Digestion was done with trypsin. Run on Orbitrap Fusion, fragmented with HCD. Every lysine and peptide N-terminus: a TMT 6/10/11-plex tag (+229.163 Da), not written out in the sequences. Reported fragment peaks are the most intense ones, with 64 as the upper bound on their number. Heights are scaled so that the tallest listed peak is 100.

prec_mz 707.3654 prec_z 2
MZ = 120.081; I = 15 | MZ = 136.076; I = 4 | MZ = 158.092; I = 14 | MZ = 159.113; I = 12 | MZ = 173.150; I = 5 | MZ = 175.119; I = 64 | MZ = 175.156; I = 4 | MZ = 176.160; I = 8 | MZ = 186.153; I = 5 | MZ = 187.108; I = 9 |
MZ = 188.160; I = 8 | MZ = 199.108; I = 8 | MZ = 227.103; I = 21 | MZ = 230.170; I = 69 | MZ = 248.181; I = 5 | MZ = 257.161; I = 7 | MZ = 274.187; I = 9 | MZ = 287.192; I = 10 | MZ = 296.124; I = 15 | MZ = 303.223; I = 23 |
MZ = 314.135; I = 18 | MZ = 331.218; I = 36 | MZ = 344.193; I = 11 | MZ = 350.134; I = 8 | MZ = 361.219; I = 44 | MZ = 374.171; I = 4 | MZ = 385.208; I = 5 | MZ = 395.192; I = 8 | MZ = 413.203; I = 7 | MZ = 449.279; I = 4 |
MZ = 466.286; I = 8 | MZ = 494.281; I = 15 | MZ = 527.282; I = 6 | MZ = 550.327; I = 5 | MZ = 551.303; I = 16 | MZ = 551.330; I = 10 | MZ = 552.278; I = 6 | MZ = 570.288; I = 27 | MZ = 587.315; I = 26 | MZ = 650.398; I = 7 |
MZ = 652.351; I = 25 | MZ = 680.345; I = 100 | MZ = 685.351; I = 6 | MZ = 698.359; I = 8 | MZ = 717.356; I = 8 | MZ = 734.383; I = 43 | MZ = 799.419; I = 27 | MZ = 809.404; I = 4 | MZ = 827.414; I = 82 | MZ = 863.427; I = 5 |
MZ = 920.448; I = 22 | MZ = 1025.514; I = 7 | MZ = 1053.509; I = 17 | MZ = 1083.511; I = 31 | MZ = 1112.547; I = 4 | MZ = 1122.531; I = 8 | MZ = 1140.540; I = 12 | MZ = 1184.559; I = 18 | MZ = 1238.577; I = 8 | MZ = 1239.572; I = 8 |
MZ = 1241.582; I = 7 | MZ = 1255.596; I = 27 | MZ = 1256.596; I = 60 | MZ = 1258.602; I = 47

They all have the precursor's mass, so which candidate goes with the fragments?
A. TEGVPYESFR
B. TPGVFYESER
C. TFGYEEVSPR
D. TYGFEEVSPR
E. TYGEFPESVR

Candidate E. Compare the matched b and y ions: 3 for A, 3 for B, 6 for C, 10 for D and 15 for E.

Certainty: 0.99
Interpreted peaks: 175.119 is y(1), 274.187 is y(2), 361.219 is y(3), 587.315 is y(5), 734.383 is y(6), 863.427 is y(7), 920.448 is y(8), 1083.511 is y(9), 331.218 is b(1), 494.281 is b(2), 551.303 is b(3), 680.345 is b(4), 827.414 is b(5), 1053.509 is b(7), 1140.540 is b(8), 158.092 is y(1)-NH3, 257.161 is y(2)-NH3, 344.193 is y(3)-NH3, 570.288 is y(5)-NH3, 717.356 is y(6)-NH3, 809.404 is b(5)-H2O, 1122.531 is b(8)-H2O, 303.223 is a(1), 466.286 is a(2), 652.351 is a(4), 799.419 is a(5), 1025.514 is a(7), 1112.547 is a(8), 698.359 is parent-H2O++, 159.113 is int(SV-CO), 187.108 is int(SV), 199.108 is int(PE-CO), 227.103 is int(PE), 296.124 is int(PES-H2O), 314.135 is int(PES), 350.134 is int(YGE), 374.171 is int(EFP), 413.203 is int(PESV), 120.081 is immonium F, 136.076 is immonium Y, 230.170 is whole tag